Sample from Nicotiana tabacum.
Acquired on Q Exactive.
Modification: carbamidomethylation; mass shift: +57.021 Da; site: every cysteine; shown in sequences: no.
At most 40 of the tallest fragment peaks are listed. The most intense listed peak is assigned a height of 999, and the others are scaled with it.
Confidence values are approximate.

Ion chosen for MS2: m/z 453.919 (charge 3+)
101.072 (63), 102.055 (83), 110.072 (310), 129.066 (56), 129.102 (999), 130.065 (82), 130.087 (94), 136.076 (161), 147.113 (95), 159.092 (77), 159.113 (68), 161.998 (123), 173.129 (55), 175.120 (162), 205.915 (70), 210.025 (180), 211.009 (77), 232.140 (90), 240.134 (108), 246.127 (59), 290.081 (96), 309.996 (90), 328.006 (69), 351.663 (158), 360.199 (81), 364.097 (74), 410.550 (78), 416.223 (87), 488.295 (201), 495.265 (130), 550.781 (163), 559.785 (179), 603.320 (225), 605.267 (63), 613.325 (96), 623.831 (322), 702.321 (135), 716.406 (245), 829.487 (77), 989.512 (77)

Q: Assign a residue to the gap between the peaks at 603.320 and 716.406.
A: The match is leucine or isoleucine (L/I): gap 113.086, residue mass 113.084.

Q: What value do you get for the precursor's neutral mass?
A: By the relation M = (m/z − 1.00728) × 3, M is 1358.735 Da.

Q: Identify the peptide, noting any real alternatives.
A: IKECIIDKNAR
P(correct): 0.99
Not ruled out: n/a

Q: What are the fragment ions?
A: 175.120: y1 +R; 360.199: y3 +NA; 488.295: y4 +K; 603.320: y5 +D; 716.406: y6 +I; 829.487: y7 +I; 989.512: y8 +C; 495.265: y8++; 559.785: y9++ +E; 623.831: y10++ +K; 416.223: y10+++; 550.781: y9-H2O++; 102.055: imm. E